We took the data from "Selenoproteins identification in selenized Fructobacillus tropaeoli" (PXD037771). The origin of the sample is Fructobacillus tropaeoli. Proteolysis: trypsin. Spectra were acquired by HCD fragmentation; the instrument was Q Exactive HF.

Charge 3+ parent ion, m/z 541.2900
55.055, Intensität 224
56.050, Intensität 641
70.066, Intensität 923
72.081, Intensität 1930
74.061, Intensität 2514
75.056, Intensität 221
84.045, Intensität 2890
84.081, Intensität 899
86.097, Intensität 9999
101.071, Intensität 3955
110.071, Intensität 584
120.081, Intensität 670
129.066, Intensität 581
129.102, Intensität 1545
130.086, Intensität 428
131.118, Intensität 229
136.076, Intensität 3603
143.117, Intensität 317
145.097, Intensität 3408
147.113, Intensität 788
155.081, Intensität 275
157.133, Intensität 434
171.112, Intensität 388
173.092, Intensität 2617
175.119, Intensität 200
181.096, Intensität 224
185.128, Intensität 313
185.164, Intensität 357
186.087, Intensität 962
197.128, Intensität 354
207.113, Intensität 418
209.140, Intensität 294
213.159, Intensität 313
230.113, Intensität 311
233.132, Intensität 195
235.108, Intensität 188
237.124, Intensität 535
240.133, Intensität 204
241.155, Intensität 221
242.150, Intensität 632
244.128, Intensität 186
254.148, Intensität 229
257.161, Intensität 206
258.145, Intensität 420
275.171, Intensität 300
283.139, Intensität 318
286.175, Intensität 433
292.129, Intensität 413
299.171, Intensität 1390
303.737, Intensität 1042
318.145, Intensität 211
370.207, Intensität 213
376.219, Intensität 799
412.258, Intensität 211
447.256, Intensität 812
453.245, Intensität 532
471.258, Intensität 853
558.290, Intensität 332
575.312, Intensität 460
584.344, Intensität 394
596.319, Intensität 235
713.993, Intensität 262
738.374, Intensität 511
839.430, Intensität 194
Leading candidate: TALGQLQATYQATQK
P(correct): 99%
Elemental formula: C70H116N20O24 | Calculated monoisotopic mass: 1620.8471 Da | Share of listed intensity explained: 79% | Cleavages seen: 11 of 14 | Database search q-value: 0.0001 | Protein: Cell surface protein (FTRO_0010670, A0A3F3GY07) | Position in protein: 592-606 | Species: Fructobacillus tropaeoli | Observed mass: 1620.848 Da
Peak identities: {"y(1)++": 74.061, "imm(Q-NH3)": 84.045, "imm(K-NH3)": 84.081, "imm(L/I)": 86.097, "imm(Q)": 101.071, "y(1)-H2O+": 129.102, "y(1)-NH3+": 130.086, "imm(Y)": 136.076, "int LG-CO": 143.117, "a(2)+": 145.097, "y(1)+": 147.113, "b(2)-H2O+": 155.081, "int AL-CO": 157.133, "int LG": 171.112, "b(2)+": 173.092, "int AL": 185.128, "int GQ": 186.087, "int TQ": 230.113, "int QL": 242.150, "y(2)-H2O+": 257.161, "y(2)-NH3+": 258.145, "y(2)+": 275.171, "b(3)+": 286.175, "int YQ": 292.129, "int LGQ": 299.171, "int QLQ": 370.207, "y(3)+": 376.219, "int LGQL": 412.258, "y(4)+": 447.256, "b(5)-H2O+": 453.245, "b(5)+": 471.258, "y(5)-NH3+": 558.290, "y(5)+": 575.312, "b(6)+": 584.344, "y(6)+": 738.374, "y(7)+": 839.430}